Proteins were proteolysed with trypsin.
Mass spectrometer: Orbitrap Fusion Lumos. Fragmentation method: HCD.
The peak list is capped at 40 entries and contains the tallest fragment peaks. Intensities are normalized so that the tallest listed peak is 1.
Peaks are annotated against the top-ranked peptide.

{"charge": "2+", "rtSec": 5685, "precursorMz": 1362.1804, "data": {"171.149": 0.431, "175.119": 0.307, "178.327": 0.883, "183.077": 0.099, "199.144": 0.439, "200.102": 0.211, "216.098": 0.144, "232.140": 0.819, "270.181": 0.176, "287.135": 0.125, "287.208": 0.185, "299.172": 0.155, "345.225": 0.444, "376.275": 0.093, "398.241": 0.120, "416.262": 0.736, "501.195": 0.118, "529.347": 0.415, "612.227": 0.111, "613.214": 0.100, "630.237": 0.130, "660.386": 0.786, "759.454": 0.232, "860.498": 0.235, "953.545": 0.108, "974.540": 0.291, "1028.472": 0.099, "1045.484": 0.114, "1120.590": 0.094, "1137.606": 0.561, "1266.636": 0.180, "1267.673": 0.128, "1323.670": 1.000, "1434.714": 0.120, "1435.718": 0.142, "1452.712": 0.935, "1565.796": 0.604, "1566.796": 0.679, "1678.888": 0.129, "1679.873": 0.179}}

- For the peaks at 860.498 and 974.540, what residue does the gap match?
  The gap equals 114.042 and corresponds to asparagine (N), which has a residue mass of 114.043.

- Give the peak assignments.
  * 175.12 = y1
* 232.14 = y2
* 345.23 = y3
* 416.26 = y4
* 529.35 = y5
* 660.39 = y6
* 759.45 = y7
* 860.50 = y8
* 974.54 = y9
* 1137.61 = y10
* 1323.67 = y12
* 1452.71 = y13
* 1565.80 = y14
* 1678.89 = y15
* 199.14 = b2
* 270.18 = b3
* 398.24 = b4
* 1045.48 = b10
* 1120.59 = y10-NH3
* 1434.71 = y13-H2O
* 171.15 = a2
* 200.10 = int(AQ)
* 216.10 = int(QS)
* 287.14 = int(AQS)
* 299.17 = int(VAQ)
* 1435.72 = y13-H2O M+1
* 1566.80 = y14 M+1

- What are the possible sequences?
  {"VVAQSTNSEEIIEGEYNTVMLAIGR": "99%"}